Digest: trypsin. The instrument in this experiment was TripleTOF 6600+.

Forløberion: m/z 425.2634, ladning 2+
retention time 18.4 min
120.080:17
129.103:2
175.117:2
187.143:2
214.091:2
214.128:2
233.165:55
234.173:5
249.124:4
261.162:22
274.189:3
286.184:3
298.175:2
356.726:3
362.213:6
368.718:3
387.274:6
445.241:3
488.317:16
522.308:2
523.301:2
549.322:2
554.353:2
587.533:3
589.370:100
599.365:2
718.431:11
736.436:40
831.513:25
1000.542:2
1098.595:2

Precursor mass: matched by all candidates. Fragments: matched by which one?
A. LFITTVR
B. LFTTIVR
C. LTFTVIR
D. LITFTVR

B; LFTTIVR.

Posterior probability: 0.99
Ions assigned: {"589.370": "y5", "233.165": "a2", "736.436": "y6", "261.162": "b2", "120.080": "Imm-F", "488.317": "y4", "718.431": "y6-H2O", "362.213": "b3", "387.274": "y3", "249.124": "int FT", "368.718": "y6²⁺", "274.189": "y2", "286.184": "y5-H2O²⁺", "445.241": "b4-H2O", "175.117": "y1"}